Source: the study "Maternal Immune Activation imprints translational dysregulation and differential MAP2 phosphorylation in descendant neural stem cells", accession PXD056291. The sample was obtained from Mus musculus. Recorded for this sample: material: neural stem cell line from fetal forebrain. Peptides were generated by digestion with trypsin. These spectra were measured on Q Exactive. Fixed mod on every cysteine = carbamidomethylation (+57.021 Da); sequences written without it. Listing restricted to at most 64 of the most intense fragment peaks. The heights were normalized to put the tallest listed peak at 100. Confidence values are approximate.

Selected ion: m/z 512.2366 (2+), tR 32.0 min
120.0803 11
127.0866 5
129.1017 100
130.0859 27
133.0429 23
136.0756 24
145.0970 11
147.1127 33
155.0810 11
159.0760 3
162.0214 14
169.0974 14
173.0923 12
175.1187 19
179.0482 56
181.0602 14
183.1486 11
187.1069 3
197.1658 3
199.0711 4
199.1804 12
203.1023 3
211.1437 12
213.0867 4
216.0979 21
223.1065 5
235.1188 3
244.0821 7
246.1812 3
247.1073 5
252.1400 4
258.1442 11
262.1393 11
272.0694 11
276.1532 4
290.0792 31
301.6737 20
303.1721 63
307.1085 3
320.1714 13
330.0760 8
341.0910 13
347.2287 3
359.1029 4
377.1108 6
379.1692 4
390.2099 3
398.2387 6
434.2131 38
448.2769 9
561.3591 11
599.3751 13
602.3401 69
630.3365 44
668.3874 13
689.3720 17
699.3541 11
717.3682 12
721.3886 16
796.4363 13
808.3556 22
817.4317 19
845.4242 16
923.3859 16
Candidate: YRNPVSQC
Conf.: firm, 98%
Formula: C42H66N14O14S
Error: -1.7 ppm
From protein: TAR DNA-binding protein 43 (Tardbp, Q921F2)
Location: 43-50
Species: Mus musculus
Cleavage: one end was not made by the enzyme
Order taken from the database: Y1-R2, P4-V5
Peak identities: {"179.0482": "y1", "307.1085": "y2", "320.1714": "b2", "434.2131": "b3", "630.3365": "b5", "717.3682": "b6", "845.4242": "b7", "290.0792": "y2-NH3", "377.1108": "y3-NH3", "699.3541": "b6-H2O", "602.3401": "a5", "689.3720": "a6", "817.4317": "a7", "133.0429": "imm. C(cam)", "136.0756": "imm. Y"}